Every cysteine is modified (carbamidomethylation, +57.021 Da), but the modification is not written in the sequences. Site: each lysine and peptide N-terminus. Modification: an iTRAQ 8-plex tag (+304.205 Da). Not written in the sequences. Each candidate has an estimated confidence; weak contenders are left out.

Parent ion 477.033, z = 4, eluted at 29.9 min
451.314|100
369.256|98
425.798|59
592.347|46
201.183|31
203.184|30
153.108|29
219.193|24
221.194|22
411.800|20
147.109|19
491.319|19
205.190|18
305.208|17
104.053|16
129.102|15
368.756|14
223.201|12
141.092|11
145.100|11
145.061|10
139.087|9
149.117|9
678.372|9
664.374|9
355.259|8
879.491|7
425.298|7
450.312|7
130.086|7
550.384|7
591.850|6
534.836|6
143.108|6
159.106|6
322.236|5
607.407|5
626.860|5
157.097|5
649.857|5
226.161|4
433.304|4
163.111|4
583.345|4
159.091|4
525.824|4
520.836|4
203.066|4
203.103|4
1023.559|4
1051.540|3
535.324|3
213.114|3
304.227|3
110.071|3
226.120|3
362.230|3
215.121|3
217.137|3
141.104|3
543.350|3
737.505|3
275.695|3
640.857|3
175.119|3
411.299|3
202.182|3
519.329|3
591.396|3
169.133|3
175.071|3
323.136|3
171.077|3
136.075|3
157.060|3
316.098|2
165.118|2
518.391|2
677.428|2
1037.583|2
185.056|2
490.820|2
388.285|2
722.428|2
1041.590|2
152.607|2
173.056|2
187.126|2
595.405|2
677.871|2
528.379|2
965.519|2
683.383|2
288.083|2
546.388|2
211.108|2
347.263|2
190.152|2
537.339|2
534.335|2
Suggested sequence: KLMSDN[Deamidated]GVK
Reliability: confident, 99%
Explained intensity: 50% | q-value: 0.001 | Observed mass: 1904.103 Da | Order not fixed by the main ion series: none
Labelled peaks: 104.05 -> imm(M), 129.10 -> int GV-CO, 145.06 -> int N[Deamidated]G-CO, 157.10 -> int GV, 173.06 -> int N[Deamidated]G, 175.07 -> int SD-CO, 185.06 -> int SD-H2O, 203.07 -> int SD, 226.16 -> y1++, 275.70 -> y2++, 305.21 -> cleaved tag, 369.26 -> b1++, 425.80 -> b2++, 433.30 -> y1-H2O+, 451.31 -> y1+, 491.32 -> b3++, 525.82 -> b4-H2O++, 534.84 -> b4++, 550.38 -> y2+, 583.35 -> b5-H2O++, 592.35 -> b5++, 607.41 -> y3+, 640.86 -> b6-H2O++, 649.86 -> b6++, 678.37 -> b7++, 722.43 -> y4+, 737.51 -> b1+

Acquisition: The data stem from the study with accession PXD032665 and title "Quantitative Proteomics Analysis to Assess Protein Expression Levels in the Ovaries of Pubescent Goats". Species sampled: Capra hircus. Sample conditions: strain: Anhui white goat; material: ovary; itraq mix: prepubertal and pubertal ovaries. The digesting enzyme was trypsin. Run on Q Exactive HF.